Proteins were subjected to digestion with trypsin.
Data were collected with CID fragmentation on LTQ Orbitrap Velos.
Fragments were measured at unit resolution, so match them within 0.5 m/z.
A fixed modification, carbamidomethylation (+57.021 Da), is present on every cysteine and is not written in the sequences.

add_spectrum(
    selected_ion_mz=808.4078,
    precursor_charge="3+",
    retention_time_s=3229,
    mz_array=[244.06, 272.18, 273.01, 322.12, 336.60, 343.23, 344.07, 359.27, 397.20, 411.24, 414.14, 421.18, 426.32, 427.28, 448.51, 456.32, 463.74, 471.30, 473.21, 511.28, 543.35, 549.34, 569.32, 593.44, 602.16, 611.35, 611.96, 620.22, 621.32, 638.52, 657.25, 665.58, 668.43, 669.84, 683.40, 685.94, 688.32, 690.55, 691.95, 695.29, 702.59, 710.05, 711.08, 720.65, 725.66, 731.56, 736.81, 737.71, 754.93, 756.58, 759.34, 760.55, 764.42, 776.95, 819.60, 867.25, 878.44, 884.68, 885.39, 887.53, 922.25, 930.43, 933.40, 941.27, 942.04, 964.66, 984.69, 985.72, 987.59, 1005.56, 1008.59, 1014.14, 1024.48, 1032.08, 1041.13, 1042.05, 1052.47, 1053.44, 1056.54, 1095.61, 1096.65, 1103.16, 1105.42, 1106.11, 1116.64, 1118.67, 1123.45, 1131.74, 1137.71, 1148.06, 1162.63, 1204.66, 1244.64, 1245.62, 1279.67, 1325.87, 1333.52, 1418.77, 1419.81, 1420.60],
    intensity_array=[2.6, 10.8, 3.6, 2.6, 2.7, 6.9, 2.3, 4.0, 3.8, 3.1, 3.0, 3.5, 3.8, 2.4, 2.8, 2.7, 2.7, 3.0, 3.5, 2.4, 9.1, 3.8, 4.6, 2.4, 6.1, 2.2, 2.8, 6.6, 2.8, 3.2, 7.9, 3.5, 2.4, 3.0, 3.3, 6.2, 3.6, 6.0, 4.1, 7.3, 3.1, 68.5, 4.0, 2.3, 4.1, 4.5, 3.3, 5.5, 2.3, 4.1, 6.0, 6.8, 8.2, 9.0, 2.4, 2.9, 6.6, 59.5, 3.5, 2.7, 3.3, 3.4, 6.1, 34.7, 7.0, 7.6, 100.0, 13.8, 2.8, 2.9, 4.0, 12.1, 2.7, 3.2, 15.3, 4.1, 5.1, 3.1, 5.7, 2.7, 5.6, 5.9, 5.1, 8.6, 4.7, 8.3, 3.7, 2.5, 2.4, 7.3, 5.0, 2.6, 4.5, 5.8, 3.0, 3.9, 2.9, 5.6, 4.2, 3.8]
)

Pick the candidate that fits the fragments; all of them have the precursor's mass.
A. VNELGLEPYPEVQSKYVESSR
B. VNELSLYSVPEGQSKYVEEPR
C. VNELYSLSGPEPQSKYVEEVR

Answer: B
Count of matched b and y ions: 7 for A, 15 for B and 11 for C.

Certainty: 0.99
Identified fragments: [(272.18, "y2"), (343.23, "b3"), (456.32, "b4"), (543.35, "b5"), (710.05, "y12^2"), (819.60, "b7"), (884.68, "y15^2"), (941.27, "y16^2"), (984.69, "y17^2"), (987.59, "b9-18"), (1005.56, "b9"), (1041.13, "y18^2"), (1118.67, "y9-17"), (1418.77, "y12"), (1419.81, "y12 iso1")]